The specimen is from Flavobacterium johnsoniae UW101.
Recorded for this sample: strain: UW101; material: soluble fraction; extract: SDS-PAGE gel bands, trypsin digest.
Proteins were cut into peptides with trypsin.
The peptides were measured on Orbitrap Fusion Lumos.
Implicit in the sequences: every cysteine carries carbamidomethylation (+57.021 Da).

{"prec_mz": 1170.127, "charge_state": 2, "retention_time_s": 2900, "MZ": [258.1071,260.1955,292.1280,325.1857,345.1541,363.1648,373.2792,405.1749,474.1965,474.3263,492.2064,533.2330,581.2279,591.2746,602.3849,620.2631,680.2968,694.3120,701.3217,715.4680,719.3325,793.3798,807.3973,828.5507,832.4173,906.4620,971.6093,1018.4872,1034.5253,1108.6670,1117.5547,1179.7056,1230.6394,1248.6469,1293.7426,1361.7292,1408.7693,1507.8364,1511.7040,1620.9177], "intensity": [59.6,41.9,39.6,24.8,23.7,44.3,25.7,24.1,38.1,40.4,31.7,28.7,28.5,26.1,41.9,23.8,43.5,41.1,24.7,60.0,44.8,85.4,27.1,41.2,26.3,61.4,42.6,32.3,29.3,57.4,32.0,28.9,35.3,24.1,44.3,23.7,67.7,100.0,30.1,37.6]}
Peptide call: VSFGAEQIVDNAHE[+14.0157]IIQTLIK
Certainty: good
Modifications: methylation on E14; Theoretical neutral mass: 2338.2533 Da; Share of listed intensity explained: 60%; Bonds covered: 14 of 20; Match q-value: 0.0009
Peak labels: y13 1507.8364 | y12 1408.7693 | y6 715.4680 | internal EQ 258.1071 | y9 1108.6670 | b7 719.3325 | y11 1293.7426 | internal SFGA 363.1648 | y8 971.6093 | y2 260.1955 | y5 602.3849 | y7 828.5507 | y4 474.3263 | internal SFG 292.1280 | y14 1620.9177 | b14 1511.7040 | y10 1179.7056 | b8 832.4173 | b6 591.2746 | y3 373.2792 | b7-18 701.3217 | internal FGAE 405.1749